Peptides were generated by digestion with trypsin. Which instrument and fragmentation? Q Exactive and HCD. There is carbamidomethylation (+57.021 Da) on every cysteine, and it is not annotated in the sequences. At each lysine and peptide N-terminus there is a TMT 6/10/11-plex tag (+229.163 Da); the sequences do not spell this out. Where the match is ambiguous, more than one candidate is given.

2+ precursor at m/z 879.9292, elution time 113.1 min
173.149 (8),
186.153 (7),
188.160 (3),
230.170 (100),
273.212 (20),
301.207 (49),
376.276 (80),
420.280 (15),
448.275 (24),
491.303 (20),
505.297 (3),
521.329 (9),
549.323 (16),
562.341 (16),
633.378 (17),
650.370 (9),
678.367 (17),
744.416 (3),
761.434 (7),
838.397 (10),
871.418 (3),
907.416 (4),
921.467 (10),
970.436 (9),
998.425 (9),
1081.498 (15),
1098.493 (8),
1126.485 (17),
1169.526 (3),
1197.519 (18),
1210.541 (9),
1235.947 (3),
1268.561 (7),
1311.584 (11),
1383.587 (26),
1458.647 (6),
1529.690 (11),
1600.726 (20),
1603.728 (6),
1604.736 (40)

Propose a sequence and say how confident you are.
1. AFTECCQAADK, probability 99%

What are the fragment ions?
230.17 [whole tag], 273.21 [a1], 301.21 [b1], 376.28 [y1], 420.28 [a2], 448.28 [b2], 491.30 [y2], 521.33 [a3], 549.32 [b3], 562.34 [y3], 633.38 [y4], 650.37 [a4], 678.37 [b4], 744.42 [y5-NH3], 761.43 [y5], 838.40 [b5], 871.42 [parent-NH3²⁺], 921.47 [y6], 970.44 [a6], 998.43 [b6], 1081.50 [y7], 1098.49 [a7], 1126.49 [b7], 1169.53 [a8], 1197.52 [b8], 1210.54 [y8], 1268.56 [b9], 1311.58 [y9], 1383.59 [b10], 1458.65 [y10]

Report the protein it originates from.
Albumin (ALB, P02768), residues 188 to 198.

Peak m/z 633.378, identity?
Peak m/z 633.378 -> y4: the last 4 residues (AADK), charge 1+.

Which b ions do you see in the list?
b1, b2, b3, b4, b5, b6, b7, b8, b9 and b10.